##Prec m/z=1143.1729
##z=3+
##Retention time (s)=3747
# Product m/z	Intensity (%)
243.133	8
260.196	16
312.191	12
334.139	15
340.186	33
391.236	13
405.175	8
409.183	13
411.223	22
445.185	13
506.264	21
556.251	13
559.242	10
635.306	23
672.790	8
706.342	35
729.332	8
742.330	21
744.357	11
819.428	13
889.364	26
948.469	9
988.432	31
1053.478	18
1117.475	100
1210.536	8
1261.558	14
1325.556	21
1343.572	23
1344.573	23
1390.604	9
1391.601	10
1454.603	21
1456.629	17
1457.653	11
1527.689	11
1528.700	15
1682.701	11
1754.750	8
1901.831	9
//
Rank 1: HAAEFWM[Oxidation]VEPEIAFADLEDDM[Oxidation]ELAEDMLK
ID confidence: secure, 99%
Modifications: oxidation on M7 and oxidation on M21; Elemental formula: C151H223N33O52S3; Calculated mass: 3426.4982 Da; Mass error: -0.4 ppm; Intensity explained: 88%; Bonds covered: 19 of 28; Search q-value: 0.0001
Interpreted peaks: 243.13 (int(EI)) | 260.20 (y2+) | 334.14 (int(FAD)) | 340.19 (int(PEI)) | 391.24 (y3+) | 405.18 (int(AFAD)) | 409.18 (b4+) | 411.22 (int(PEIA)) | 445.19 (b7++) | 506.26 (y4+) | 556.25 (b5+) | 559.24 (b9++) | 635.31 (y5+) | 706.34 (y6+) | 742.33 (b6+) | 819.43 (y7+) | 889.36 (b7+) | 948.47 (y8+) | 988.43 (b8+) | 1053.48 (b9-CH4SO+) | 1117.48 (b9+) | 1210.54 (y10+) | 1261.56 (y22-NH3++) | 1325.56 (y11+) | 1343.57 (b11+) | 1344.57 (b11+ M+1) | 1390.60 (y12-CH4SO+) | 1391.60 (y12-CH4SO+ M+1) | 1454.60 (y12+) | 1527.69 (b13+) | 1528.70 (b13+ M+1) | 1682.70 (y14+)

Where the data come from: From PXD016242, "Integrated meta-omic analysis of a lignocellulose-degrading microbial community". Conditions of this sample: organism: SEM1b microbial consortium (Ruminiclostridium thermocellum, Coprothermobacter proteolyticus, Methanothermobacter thermautotrophicus and others); material: cells from culture; medium: spruce cellulose medium; time: 18 h. The digest was prepared with trypsin. Instrument: Q Exactive, HCD.